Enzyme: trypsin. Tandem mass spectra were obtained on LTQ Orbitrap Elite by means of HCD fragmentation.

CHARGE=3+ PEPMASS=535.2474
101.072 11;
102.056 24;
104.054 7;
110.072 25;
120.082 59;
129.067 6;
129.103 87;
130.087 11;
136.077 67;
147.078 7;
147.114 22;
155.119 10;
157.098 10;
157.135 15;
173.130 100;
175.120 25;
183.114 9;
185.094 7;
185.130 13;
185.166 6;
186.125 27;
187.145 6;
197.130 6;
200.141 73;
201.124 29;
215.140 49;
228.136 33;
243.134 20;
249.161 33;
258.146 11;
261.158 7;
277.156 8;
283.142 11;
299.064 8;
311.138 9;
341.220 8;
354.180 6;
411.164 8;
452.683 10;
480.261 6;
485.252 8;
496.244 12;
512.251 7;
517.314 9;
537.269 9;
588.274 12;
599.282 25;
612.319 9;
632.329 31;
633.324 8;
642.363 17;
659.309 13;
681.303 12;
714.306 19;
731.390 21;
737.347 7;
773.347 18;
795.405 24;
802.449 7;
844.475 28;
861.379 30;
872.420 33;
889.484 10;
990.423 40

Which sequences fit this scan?
LEADGKEFDSSYSR [99%]

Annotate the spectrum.
175.120 -> y1, 512.251 -> y4, 599.282 -> y5, 714.306 -> y6, 861.379 -> y7, 990.423 -> y8, 588.274 -> y10^2, 681.303 -> y12^2, 243.134 -> b2, 872.420 -> b8-H2O, 215.140 -> a2, 102.056 -> imm E, 120.082 -> imm F, 136.077 -> imm Y

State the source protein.
peptidylprolyl isomerase (CAALFM_C113260WA, A0A1D8PFM9), residues 57 to 70.